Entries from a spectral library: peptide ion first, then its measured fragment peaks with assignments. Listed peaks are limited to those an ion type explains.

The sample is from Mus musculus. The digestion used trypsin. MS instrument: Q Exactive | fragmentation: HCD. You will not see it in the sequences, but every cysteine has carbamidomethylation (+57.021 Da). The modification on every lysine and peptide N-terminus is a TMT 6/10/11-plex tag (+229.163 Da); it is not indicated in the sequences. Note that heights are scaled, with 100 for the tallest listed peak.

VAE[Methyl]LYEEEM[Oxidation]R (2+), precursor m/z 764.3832
• 102.056	6% = imm. E
• 112.087	7% = imm. R-17
• 136.076	14% = imm. Y
• 158.093	14% = y1-17
• 175.119	32% = y1
• 230.170	100% = intact tag
• 258.156	54% = y2-64
• 259.093	6% = EE internal
• 293.114	5% = YE internal
• 301.244	34% = a1
• 329.239	40% = b1
• 387.199	12% = y3-64
• 400.276	30% = b2
• 516.242	14% = y4-64
• 543.335	39% = b3
• 628.423	5% = a4
• 656.419	38% = b4
• 732.383	63% = precursor-64(2+)
• 808.349	6% = y6-64
• 819.482	16% = b5
• 921.432	7% = y7-64
• 948.525	20% = b6
• 1064.492	5% = y8-64
• 1077.570	13% = b7
• 1135.528	20% = y9-64
• 1206.608	6% = b8
Match probability: 0.90